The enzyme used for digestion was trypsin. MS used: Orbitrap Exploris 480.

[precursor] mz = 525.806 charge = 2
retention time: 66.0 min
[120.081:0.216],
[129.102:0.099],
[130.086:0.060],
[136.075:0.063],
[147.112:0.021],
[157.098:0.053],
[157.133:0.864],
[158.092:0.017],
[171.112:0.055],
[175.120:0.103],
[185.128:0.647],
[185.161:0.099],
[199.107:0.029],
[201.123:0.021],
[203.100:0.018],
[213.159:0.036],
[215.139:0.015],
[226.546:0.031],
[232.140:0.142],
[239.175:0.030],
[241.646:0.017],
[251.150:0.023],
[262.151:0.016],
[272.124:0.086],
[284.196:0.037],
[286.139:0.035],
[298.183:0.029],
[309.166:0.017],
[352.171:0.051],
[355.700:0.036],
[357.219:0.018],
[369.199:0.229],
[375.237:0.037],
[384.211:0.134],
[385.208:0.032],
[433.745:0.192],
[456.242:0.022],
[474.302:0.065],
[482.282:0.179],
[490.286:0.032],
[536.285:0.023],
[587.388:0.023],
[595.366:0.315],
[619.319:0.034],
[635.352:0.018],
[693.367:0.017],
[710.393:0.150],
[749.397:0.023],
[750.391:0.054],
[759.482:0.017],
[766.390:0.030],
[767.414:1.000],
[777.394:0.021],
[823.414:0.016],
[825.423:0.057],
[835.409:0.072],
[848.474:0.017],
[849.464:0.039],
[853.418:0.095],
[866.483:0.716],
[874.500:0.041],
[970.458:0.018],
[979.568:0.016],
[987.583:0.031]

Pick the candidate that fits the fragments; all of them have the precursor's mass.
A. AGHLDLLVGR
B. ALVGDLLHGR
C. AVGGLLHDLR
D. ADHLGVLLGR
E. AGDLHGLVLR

Answer B: ALVGDLLHGR.

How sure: 99%
Annotation: int. VG-CO at 129.102; int. VG at 157.098; a(2) at 157.133; y(1)-NH3 at 158.092; y(1) at 175.120; b(2) at 185.128; int. LV at 213.159; y(2) at 232.140; int. LH at 251.150; int. VGD at 272.124; b(3) at 284.196; int. GDL at 286.139; y(5)++ at 298.183; y(3)-NH3 at 352.171; y(6)++ at 355.700; y(3) at 369.199; y(7)++ at 384.211; int. LVGD at 385.208; y(8)++ at 433.745; b(5) at 456.242; y(4) at 482.282; y(9)++ at 490.286; y(5) at 595.366; y(6)-NH3 at 693.367; y(6) at 710.393; y(7)-H2O at 749.397; y(7)-NH3 at 750.391; y(7) at 767.414; y(8)-H2O at 848.474; y(8) at 866.483; y(9) at 979.568